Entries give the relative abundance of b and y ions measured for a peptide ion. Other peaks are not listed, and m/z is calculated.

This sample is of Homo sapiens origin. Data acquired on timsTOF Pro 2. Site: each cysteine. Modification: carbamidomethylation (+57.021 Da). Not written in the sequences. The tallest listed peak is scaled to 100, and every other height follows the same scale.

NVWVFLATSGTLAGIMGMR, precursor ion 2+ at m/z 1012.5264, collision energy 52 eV
363.1809[37] "y3", 400.1979[100] "b3", 494.2214[37] "y4", 499.2664[74] "b4", 607.3054[50] "y5", 646.3348[75] "b5", 664.3269[46] "y6", 735.3640[74] "y7", 759.4188[50] "b6", 830.4559[54] "b7",
848.4481[43] "y8", 931.5036[8] "b8", 949.4958[47] "y9", 1006.5172[31] "y10", 1018.5356[14] "b9", 1093.5493[31] "y11", 1194.5969[39] "y12", 1265.6340[54] "y13", 1360.7260[40] "b13", 1378.7181[43] "y14",
1525.7865[26] "y15"

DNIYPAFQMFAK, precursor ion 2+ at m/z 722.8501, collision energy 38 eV
230.0771[30] "b2", 343.1612[43] "b3", 365.2183[16] "y3", 496.2588[19] "y4", 506.2245[49] "b4", 624.3174[34] "y5", 771.3858[44] "y6", 842.4229[27] "y7", 939.4757[100] "y8", 1102.5391[51] "y9",
1215.6230[21] "y10"

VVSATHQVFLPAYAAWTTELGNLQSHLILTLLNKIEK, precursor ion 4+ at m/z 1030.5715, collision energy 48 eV
595.3198[69] "b6", 625.8482[73] "b12^2", 631.3774[25] "y5", 707.3799[84] "b13^2", 723.3784[44] "b7", 744.4614[62] "y6", 778.4170[81] "b15^2", 825.5011[18] "y14^2", 871.4567[69] "b16^2", 882.0431[56] "y15^2",
921.9805[74] "b17^2", 967.5753[100] "y17^2", 969.5153[46] "b9", 972.5043[61] "b18^2", 1071.6772[27] "y9", 1082.5994[59] "b10", 1088.6387[47] "y19^2", 1139.1625[68] "y20^2", 1184.7612[79] "y10", 1189.6863[56] "y21^2",
1250.6892[73] "b12", 1282.7260[93] "y22^2", 1353.7631[85] "y24^2", 1434.9043[65] "y12", 1555.8268[42] "b15", 1581.3428[7] "b29^2"

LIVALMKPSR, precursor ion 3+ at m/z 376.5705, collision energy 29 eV
359.2037[69] "y3", 401.7338[71] "y7^2", 451.2680[100] "y8^2", 487.2987[34] "y4", 618.3392[38] "y5", 731.4233[22] "y6", 802.4604[38] "y7", 901.5288[15] "y8"